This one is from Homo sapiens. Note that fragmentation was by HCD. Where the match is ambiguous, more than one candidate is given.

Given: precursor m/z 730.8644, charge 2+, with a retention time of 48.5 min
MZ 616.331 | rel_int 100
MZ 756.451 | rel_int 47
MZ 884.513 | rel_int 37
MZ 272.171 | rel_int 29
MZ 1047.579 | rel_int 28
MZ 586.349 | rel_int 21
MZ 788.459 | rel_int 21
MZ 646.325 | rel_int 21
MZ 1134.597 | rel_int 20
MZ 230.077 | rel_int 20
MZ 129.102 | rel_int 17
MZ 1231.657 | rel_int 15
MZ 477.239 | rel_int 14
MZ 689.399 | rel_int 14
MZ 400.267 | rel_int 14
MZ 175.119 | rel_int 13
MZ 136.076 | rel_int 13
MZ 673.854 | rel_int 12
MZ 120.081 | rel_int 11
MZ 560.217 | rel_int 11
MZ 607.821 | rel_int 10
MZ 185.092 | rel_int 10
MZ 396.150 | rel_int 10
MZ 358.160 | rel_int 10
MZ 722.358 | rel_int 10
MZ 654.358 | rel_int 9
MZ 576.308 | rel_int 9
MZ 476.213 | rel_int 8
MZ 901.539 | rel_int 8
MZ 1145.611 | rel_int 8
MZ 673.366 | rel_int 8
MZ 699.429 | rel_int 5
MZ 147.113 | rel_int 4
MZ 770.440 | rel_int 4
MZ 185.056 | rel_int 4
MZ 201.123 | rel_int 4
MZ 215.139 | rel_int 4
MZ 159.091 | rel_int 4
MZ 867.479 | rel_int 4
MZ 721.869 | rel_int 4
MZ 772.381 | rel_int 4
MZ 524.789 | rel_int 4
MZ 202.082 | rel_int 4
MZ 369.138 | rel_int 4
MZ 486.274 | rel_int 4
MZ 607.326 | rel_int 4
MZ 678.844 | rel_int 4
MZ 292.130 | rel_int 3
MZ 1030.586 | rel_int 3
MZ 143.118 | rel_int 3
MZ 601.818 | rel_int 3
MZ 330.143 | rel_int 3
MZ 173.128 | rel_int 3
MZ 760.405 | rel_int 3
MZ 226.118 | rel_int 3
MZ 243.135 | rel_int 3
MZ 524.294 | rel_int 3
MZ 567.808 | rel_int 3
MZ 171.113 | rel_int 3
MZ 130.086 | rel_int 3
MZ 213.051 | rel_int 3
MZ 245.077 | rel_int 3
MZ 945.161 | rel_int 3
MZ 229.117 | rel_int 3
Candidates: {"DNPSYQGIWKPR": "99%"}
Modified residues: none; Elemental formula: C66H97N19O19; Monoisotopic mass: 1459.7208 Da; Precursor mass error: -4.5 ppm; Taxon: Homo sapiens; Neutral mass: 1459.714 Da; Residues the ladder does not order: none
Matched peaks:
| m/z | ion |
|---|---|
| 136.08 | Imm-Y |
| 143.12 | internal GI-28 |
| 159.09 | Imm-W |
| 171.11 | internal GI |
| 175.12 | y1 |
| 185.09 | internal PS |
| 202.08 | a2 |
| 213.05 | b2-17 |
| 230.08 | b2 |
| 272.17 | y2 |
| 292.13 | internal YQ |
| 396.15 | b4-18 |
| 400.27 | y3 |
| 476.21 | internal PSYQ |
| 524.29 | y8^2 |
| 567.81 | y9^2 |
| 586.35 | y4 |
| 607.33 | y10-18^2 |
| 607.82 | y10-17^2 |
| 616.33 | y10^2 |
| 646.33 | internal PSYQGI |
| 673.37 | y11^2 |
| 699.43 | y5 |
| 721.87 | precursor-18^2 |
| 722.36 | precursor-17^2 |
| 756.45 | y6 |
| 867.48 | y7-17 |
| 884.51 | y7 |
| 1047.58 | y8 |
| 1134.60 | y9 |
| 1231.66 | y10 |